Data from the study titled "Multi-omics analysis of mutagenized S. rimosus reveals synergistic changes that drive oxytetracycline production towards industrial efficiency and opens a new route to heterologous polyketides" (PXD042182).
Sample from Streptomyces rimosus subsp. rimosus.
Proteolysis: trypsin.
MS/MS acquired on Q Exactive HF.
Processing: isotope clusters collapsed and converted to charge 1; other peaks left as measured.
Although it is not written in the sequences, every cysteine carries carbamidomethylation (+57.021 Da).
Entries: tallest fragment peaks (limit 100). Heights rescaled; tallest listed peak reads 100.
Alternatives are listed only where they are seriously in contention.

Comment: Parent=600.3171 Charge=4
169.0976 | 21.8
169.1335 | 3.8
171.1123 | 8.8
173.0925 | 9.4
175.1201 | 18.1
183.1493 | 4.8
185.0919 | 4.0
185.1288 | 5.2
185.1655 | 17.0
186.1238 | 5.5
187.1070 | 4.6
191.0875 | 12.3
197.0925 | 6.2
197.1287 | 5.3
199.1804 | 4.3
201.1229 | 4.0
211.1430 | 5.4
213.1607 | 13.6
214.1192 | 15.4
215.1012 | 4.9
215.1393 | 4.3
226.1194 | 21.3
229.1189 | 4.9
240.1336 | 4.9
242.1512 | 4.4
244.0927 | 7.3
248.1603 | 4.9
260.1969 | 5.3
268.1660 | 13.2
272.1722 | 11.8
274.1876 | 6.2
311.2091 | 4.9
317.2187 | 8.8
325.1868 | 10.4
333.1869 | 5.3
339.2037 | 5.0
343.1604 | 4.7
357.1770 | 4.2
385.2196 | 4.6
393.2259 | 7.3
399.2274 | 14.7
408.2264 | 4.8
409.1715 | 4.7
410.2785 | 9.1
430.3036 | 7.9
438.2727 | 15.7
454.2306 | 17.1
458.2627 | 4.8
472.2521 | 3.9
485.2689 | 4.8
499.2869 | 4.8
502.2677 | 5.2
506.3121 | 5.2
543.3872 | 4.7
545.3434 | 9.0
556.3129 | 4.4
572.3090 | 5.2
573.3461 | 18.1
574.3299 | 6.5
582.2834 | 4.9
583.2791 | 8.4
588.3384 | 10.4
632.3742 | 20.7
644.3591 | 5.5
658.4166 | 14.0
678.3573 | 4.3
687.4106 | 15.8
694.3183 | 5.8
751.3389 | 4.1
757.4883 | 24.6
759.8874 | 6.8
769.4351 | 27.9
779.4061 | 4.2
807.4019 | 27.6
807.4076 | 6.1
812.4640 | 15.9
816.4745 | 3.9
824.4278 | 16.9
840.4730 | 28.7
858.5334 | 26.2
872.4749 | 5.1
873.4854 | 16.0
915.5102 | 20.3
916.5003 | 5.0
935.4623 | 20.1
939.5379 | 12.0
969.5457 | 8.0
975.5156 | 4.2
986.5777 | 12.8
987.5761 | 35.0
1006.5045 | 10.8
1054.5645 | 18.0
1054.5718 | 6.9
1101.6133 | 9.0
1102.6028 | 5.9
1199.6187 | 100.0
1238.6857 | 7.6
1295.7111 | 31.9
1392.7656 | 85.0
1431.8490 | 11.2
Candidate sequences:
1. LAAHLDGEQAPGALDVAHSLVASR: 0.99
Chemical formula: C103H168N32O34; Theoretical neutral mass: 2397.2401 Da; Error: -0.3 ppm; Intensity explained: 36%; Cleavages seen: 17 of 23; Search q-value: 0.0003; Protein's organism: Streptomyces rimosus
Ions assigned: {"175.1201": "y1", "185.1288": "b2", "226.1194": "int. APG", "242.1512": "int. GAL", "333.1869": "y3", "339.2037": "int. PGAL", "357.1770": "int. GALD", "385.2196": "y7^2+", "393.2259": "b4", "399.2274": "int. ALDV", "454.2306": "int. PGALD", "506.3121": "b5", "545.3434": "y5", "632.3742": "y6", "678.3573": "b7", "769.4351": "y7", "779.4061": "a8", "807.4019": "b8", "840.4730": "y8", "935.4623": "b9", "939.5379": "y9", "1006.5045": "b10", "1054.5645": "y10", "1238.6857": "y12", "1295.7111": "y13", "1392.7656": "y14"}